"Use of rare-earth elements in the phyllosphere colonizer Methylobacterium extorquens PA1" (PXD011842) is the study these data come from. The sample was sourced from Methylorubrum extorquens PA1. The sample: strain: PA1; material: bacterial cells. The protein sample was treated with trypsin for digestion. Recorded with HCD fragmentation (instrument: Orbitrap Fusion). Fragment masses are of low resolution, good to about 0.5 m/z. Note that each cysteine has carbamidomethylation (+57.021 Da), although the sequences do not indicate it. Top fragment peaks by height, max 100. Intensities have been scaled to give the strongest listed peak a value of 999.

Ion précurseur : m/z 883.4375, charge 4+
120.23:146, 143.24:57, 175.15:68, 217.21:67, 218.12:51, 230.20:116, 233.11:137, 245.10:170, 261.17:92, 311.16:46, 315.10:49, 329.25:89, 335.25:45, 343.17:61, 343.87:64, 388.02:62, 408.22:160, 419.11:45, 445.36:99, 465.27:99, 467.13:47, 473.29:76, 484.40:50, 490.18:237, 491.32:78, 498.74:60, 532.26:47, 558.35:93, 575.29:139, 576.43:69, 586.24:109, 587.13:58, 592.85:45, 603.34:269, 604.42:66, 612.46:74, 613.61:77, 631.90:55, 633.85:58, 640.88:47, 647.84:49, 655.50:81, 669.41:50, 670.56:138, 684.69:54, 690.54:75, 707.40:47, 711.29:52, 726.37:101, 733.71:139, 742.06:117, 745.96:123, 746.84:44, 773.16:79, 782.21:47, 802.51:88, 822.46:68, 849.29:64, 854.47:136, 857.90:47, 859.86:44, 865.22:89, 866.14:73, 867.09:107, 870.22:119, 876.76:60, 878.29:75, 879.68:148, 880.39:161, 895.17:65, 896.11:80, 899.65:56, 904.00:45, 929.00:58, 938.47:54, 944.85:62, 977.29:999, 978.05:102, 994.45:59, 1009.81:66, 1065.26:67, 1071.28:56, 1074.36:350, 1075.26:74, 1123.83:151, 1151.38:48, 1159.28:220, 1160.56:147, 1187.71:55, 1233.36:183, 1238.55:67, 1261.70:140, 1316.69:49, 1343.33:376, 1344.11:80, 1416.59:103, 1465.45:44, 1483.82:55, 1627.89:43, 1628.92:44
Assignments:
175.15 y1 +R
419.11 y3 +ED
532.26 y4 +I
669.41 y5 +H
335.25 y5++
726.37 y6 +G
938.47 y8 +LV
640.88 y11++ +VQD
745.96 y13++ +PI
1627.89 y14 +H
1074.36 y18++
1123.83 y19++ +V
1159.28 y20++ +A
1416.59 y24++
977.29 y25+++ +P
261.17 b2 +FI
490.18 b4 +DN
603.34 b5 +I
895.17 b15++
473.29 b4-NH3
586.24 b5-NH3
233.11 a2
575.29 a5
491.32 b4 iso1
604.42 b5 iso1
1628.92 y14 iso1
Top hit: FIDNIPFYGFAVMCIDHPIVQDLVGHIEDR [confident, 99%]
Mods: only the fixed ones | Chemical formula: C162H240N40O45S2 | Precursor mass error: +1.3 ppm | Intensity explained: 38% | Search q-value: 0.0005 | Protein match: UDP-N-acetylmuramate--L-alanine ligase (murC, A9VWV4) | Protein positions: 204-233 | Precursor neutral mass: 3529.721 Da | Stretches of unproven order: F1-I2, D3-N4, F7-F10, M13-I15, P18-I19, V20-D22, L23-V24, E28-D29